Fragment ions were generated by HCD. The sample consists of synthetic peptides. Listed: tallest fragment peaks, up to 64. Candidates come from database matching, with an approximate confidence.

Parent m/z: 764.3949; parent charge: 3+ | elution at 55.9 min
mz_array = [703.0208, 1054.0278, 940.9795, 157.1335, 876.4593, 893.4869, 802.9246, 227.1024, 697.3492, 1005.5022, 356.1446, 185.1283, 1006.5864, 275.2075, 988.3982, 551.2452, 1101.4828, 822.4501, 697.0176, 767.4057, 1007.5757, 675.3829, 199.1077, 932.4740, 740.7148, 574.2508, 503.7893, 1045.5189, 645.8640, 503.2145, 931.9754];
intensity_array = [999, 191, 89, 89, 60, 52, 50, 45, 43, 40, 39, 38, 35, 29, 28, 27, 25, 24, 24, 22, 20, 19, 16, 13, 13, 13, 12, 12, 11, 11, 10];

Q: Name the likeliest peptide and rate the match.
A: ALPEEFANEGNIIAFWVDKK (prob. 99%)

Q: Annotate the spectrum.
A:
ion	m/z
a2	157.1335
b2	185.1283
y2	275.2075
int(PEE)	356.1446
int(PEEF)	503.2145
y8²⁺	503.7893
int(PEEFA)	574.2508
y11²⁺	645.8640
y5	675.3829
y18³⁺	703.0208
y19³⁺	740.7148
y13²⁺	767.4057
y14²⁺	802.9246
y6	822.4501
y15²⁺	876.4593
y7	893.4869
y16-H2O²⁺	931.9754
y16-NH3²⁺	932.4740
y16²⁺	940.9795
y17²⁺	1005.5022
y18-NH3²⁺	1045.5189
y18²⁺	1054.0278